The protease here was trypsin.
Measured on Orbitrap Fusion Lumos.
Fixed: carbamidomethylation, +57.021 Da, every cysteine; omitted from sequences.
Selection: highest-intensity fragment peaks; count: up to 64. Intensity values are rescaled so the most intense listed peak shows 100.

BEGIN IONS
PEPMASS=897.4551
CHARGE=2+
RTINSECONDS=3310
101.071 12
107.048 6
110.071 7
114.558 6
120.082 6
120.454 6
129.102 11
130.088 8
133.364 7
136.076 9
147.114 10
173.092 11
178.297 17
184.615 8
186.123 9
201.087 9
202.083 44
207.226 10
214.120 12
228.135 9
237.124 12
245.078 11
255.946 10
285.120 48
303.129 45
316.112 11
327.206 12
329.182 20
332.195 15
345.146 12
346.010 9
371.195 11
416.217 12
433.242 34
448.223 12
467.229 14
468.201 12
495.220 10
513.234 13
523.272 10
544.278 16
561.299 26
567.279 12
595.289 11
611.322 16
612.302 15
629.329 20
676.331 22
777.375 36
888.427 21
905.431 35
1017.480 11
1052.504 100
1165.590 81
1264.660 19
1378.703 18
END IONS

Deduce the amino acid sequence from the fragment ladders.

Precursor neutral mass is 1792.896 Da (m/z 897.4551, charge state 2+).

Here is the y series, read from the C-terminus and starting from water plus a proton (19.018):
y1 147.114: +128.096 = K
y3 332.195: +185.081 = possibly A + N, or G + Q
y4 433.242: +101.047 = T
y5 561.299: +128.057 = Q
y6 676.331: +115.032 = D
y7 777.375: +101.044 = T
y8 905.431: +128.056 = Q
y9 1052.504: +147.073 = F
y10 1165.590: +113.086 = L/I
y11 1264.660: +99.070 = V
y12 1378.703: +114.043 = N
Last y -> MH+ (whole peptide): 415.20 = residues left unassigned

b series read N-terminus first; origin at a proton (1.007):
b2 202.083: +201.076 = possibly N + S
b3 303.129: +101.046 = T
b4 416.217: +113.088 = L/I
b6 629.329: +213.112 = possibly G + R, or N + V

These singly charged ions give only part of the sequence: [201.076]TLNVLFQTDQT[185.081]K. Any L could be I.

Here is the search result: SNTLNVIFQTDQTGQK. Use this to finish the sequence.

- SN: calculated 201.075, observed 201.076
- GQ: calculated 185.080, observed 185.081
Total: 1792.896 Da calculated, 1792.896 Da from the precursor.

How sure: 99%
Labelled peaks: {"101.07": "imm(Q)", "120.08": "imm(F)", "129.10": "y1-H2O", "130.09": "y1-NH3", "147.11": "y1", "186.12": "int NV-CO", "202.08": "b2", "214.12": "int NV", "228.14": "int LN", "285.12": "b3-H2O", "303.13": "b3", "327.21": "int LNV", "329.18": "int NTL", "332.20": "y3", "416.22": "b4", "433.24": "y4", "513.23": "b5-NH3", "544.28": "y5-NH3", "561.30": "y5", "611.32": "b6-H2O", "612.30": "b6-NH3", "629.33": "b6", "676.33": "y6", "777.38": "y7", "905.43": "y8", "1052.50": "y9", "1165.59": "y10", "1264.66": "y11", "1378.70": "y12"}